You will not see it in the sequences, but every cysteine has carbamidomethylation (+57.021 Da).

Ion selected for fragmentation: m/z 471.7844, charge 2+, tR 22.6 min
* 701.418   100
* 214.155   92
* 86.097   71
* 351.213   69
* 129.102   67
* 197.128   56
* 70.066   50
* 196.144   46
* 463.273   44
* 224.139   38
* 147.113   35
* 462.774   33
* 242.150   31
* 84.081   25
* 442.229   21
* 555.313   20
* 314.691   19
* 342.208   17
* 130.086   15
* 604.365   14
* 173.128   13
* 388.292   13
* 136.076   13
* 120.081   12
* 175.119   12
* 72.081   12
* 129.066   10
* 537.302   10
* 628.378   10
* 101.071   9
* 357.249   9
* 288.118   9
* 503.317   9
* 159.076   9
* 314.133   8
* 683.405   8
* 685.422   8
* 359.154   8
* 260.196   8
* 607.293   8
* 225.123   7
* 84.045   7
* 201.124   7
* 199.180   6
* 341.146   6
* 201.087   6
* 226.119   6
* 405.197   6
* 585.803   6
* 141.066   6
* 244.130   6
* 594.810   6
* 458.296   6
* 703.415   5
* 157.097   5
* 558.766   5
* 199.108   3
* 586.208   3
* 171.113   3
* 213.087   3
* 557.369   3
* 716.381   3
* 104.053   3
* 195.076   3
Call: QLPTDKLK (0.99)
Modifications: none; Calculated mass: 941.5546 Da; Precursor mass error: -0.4 ppm; Explained intensity: 70%; Backbone bonds with an ion: 6 of 7; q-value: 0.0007; Protein: 60S ribosomal protein L18a (100122657, A0A7M7LJW8); Precursor neutral mass: 941.554 Da; Residues the ladder does not order: Q1-L2
Fragment annotation:
* 147.113 = y1 +K
* 260.196 = y2 +L
* 388.292 = y3 +K
* 503.317 = y4 +D
* 604.365 = y5 +T
* 701.418 = y6 +P
* 351.213 = y6++
* 242.150 = b2 +QL
* 129.102 = y1-H2O
* 130.086 = y1-NH3
* 683.405 = y6-H2O
* 342.208 = y6-H2O++
* 224.139 = b2-H2O
* 225.123 = b2-NH3
* 101.071 = a1
* 214.155 = a2
* 462.774 = prec-H2O++
* 463.273 = prec-NH3++
* 171.113 = internal-PT-CO
* 199.108 = internal-PT
* 244.130 = internal-DK
* 314.133 = internal-PTD
* 442.229 = internal-PTDK
* 555.313 = internal-PTDKL
* 70.066 = P immonium
* 84.045 = Q-NH3 immonium
* 84.081 = K-NH3 immonium
* 86.097 = L/I immonium

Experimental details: Taxon: Nasonia vitripennis. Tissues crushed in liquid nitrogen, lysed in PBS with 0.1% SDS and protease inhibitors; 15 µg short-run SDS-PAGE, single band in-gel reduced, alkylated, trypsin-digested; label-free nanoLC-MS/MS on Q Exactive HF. The protein sample was treated with trypsin for digestion. Which instrument? Q Exactive HF.